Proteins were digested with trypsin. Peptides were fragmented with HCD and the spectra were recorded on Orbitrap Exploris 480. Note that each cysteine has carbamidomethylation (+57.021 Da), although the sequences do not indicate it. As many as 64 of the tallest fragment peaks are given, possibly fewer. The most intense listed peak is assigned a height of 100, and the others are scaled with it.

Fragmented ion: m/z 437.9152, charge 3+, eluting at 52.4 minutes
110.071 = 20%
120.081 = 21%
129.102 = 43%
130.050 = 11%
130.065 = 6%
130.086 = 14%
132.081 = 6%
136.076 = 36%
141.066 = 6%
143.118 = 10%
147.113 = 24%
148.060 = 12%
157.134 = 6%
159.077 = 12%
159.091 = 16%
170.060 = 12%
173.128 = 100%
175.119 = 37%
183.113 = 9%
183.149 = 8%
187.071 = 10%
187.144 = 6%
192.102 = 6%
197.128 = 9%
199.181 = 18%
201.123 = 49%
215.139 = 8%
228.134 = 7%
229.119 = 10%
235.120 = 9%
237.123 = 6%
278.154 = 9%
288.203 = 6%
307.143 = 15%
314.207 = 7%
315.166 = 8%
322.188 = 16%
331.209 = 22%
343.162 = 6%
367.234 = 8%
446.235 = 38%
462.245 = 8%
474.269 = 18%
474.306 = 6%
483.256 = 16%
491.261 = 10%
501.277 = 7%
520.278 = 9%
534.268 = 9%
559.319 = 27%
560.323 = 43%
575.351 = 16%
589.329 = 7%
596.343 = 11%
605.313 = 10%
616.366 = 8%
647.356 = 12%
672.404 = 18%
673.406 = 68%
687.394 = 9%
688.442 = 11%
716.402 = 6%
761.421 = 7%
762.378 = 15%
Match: KADPAIIEPVMK
Match confidence: 75%
Precursor neutral mass: 1310.724 Da
Fragment matches:
  147.113 y1
  278.154 y2
  474.269 y4
  716.402 y6
  315.166 b3
  483.256 b5
  596.343 b6
  129.102 y1-H2O
  130.086 y1-NH3
  183.113 b2-NH3